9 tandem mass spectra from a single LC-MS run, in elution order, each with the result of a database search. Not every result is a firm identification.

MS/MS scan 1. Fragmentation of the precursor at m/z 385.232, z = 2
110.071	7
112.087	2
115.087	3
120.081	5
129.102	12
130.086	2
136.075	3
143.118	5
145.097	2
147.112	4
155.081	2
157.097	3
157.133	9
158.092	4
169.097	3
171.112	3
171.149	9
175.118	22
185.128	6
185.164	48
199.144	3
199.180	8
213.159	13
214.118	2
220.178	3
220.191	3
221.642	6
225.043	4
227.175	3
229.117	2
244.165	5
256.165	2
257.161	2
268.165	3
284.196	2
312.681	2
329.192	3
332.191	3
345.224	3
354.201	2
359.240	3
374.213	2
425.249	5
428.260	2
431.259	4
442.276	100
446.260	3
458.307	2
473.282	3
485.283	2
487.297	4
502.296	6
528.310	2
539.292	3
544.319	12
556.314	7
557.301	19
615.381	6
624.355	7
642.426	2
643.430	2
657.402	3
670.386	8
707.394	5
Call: VLDPAVR
Certainty: good
Could also be: -
Chemical formula: C34H60N10O10
Assigned peaks:
m/z 112.087: Imm-R-NH3
m/z 143.118: internal AV-CO
m/z 158.092: y1-NH3
m/z 169.097: internal PA
m/z 171.112: internal AV
m/z 175.118: y1
m/z 185.164: a2
m/z 213.159: b2
m/z 221.642: y4²⁺
m/z 229.117: internal LD
m/z 257.161: y2-NH3
m/z 268.165: internal PAV
m/z 345.224: y3
m/z 425.249: y4-NH3
m/z 442.276: y4
m/z 539.292: y5-H2O
m/z 557.301: y5
m/z 670.386: y6

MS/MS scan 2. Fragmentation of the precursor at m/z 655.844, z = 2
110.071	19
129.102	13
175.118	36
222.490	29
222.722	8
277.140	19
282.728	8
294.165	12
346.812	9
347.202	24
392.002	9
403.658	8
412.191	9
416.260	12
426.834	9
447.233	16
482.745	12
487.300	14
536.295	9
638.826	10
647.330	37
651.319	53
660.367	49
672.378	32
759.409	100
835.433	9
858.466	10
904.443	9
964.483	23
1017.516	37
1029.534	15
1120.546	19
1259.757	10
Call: no reliable match

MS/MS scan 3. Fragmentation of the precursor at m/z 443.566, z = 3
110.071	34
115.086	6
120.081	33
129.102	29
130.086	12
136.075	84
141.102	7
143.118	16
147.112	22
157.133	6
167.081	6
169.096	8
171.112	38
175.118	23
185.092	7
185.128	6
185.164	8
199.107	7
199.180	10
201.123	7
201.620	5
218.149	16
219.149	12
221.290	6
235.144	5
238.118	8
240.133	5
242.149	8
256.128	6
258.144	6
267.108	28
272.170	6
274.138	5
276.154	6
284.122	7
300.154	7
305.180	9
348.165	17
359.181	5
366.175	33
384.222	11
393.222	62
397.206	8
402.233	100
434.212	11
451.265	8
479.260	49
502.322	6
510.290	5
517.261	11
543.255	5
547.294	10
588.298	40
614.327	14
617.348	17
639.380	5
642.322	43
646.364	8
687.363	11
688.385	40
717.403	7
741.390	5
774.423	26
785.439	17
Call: unidentified

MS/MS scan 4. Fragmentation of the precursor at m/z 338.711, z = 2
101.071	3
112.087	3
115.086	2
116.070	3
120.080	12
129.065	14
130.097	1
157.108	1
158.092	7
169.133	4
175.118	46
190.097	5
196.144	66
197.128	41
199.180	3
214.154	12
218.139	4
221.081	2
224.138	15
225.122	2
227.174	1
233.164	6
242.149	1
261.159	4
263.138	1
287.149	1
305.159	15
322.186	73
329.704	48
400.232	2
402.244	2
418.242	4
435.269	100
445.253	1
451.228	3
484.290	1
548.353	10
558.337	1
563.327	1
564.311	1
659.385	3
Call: none found

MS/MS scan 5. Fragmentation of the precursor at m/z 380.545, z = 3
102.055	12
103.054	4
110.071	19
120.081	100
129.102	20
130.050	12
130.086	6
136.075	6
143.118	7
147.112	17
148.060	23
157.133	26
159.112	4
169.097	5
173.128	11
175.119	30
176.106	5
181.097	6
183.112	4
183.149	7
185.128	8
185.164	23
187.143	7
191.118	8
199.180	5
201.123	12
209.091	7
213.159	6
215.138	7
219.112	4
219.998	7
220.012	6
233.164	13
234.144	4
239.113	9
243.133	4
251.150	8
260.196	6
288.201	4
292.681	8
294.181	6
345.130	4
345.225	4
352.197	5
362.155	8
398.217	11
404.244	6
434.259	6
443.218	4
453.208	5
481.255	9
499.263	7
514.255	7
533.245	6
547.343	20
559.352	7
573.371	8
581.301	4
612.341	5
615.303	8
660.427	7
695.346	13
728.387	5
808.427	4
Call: IAFINKYDR
Certainty: good
Could also be: -
Chemical formula: C53H82N14O14
Assigned peaks:
m/z 120.081: Imm-F
m/z 136.075: Imm-Y
m/z 157.133: a2
m/z 175.119: y1
m/z 185.128: b2
m/z 453.208: y3
m/z 581.301: y4
m/z 695.346: y5
m/z 808.427: y6

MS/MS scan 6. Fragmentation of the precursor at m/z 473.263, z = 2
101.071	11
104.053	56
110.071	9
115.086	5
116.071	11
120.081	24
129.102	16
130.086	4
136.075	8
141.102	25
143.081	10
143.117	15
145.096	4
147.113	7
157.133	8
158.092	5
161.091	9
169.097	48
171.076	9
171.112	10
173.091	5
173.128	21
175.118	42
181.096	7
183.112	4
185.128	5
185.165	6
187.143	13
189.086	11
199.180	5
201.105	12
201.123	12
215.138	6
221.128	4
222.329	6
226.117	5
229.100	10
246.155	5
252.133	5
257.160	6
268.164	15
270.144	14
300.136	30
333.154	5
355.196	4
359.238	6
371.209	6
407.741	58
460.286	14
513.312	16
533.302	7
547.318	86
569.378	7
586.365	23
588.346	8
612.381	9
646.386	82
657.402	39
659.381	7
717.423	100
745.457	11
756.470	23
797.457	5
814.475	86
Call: MPAVSITAR
Certainty: fair
Could also be: -
Assigned peaks:
m/z 104.053: Imm-M
m/z 141.102: internal PA-CO
m/z 143.117: internal AV-CO
m/z 145.096: internal TA-CO
m/z 158.092: y1-NH3
m/z 169.097: internal PA
m/z 171.112: internal AV
m/z 173.091: internal TA
m/z 173.128: internal SI-CO
m/z 175.118: y1
m/z 183.112: internal SI-H2O
m/z 187.143: internal IT-CO
m/z 201.105: a2
m/z 201.123: internal SI
m/z 215.138: internal IT
m/z 229.100: b2
m/z 246.155: y2
m/z 268.164: internal PAV
m/z 300.136: b3
m/z 355.196: internal PAVS
m/z 407.741: y8²⁺
m/z 460.286: y4
m/z 547.318: y5
m/z 646.386: y6
m/z 717.423: y7
m/z 797.457: y8-NH3
m/z 814.475: y8

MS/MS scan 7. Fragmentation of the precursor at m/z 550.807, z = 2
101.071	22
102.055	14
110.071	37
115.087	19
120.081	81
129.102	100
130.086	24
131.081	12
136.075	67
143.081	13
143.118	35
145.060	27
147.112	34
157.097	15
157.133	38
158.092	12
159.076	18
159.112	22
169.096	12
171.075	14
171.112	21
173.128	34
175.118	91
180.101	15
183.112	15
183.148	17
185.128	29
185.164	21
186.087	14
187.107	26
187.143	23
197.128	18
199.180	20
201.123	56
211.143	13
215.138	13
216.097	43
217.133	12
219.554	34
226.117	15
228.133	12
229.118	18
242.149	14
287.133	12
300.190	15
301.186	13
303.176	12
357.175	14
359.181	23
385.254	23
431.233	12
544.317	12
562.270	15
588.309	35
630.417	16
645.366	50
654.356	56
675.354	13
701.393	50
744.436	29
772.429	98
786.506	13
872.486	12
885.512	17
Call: SGAIAINIGER
Certainty: good
Could also be: -
Chemical formula: C46H81N15O16
Assigned peaks:
m/z 102.055: Imm-E
m/z 145.060: b2
m/z 158.092: y1-NH3
m/z 175.118: y1
m/z 216.097: b3
m/z 242.149: internal GAI
m/z 287.133: y2-NH3
m/z 588.309: y5
m/z 701.393: y6
m/z 772.429: y7
m/z 885.512: y8

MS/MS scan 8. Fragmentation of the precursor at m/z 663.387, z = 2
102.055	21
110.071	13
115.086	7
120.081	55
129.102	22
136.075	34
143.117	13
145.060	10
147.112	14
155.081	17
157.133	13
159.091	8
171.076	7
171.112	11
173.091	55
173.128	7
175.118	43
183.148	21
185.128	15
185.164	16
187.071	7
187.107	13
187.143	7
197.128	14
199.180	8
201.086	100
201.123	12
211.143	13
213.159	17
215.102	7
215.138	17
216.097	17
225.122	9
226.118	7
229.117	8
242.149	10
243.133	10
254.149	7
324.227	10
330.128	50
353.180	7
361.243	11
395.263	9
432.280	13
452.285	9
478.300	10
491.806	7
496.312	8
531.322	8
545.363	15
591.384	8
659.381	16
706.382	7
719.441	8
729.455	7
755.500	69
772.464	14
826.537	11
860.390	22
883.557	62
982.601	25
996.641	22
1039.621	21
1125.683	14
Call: unknown

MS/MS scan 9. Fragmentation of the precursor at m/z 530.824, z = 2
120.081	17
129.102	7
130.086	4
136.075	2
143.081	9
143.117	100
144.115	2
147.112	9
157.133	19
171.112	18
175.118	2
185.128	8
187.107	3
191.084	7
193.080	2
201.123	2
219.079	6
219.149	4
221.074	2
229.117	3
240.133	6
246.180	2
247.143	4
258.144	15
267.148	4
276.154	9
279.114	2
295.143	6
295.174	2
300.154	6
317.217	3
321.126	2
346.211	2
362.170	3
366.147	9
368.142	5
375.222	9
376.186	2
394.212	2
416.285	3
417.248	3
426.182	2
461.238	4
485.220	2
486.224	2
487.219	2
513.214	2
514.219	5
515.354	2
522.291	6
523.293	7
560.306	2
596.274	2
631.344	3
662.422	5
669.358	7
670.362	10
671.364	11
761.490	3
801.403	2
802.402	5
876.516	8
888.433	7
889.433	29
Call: ALDVFVVAVK
Certainty: firm
Could also be: -
Chemical formula: C51H85N11O13
Assigned peaks:
m/z 120.081: Imm-F
m/z 129.102: y1-H2O
m/z 130.086: y1-NH3
m/z 147.112: y1
m/z 157.133: a2
m/z 185.128: b2
m/z 246.180: y2
m/z 300.154: b3
m/z 317.217: y3
m/z 416.285: y4
m/z 515.354: y5
m/z 662.422: y6
m/z 761.490: y7
m/z 876.516: y8

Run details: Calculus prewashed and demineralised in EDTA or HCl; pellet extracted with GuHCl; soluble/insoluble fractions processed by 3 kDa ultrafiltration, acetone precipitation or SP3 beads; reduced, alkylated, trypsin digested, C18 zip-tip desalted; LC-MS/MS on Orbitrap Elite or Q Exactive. Recorded for this sample: organism: Homo sapiens; material: ancient dental calculus; protein fraction: insoluble (GuHCl). Protein digestion was performed with trypsin.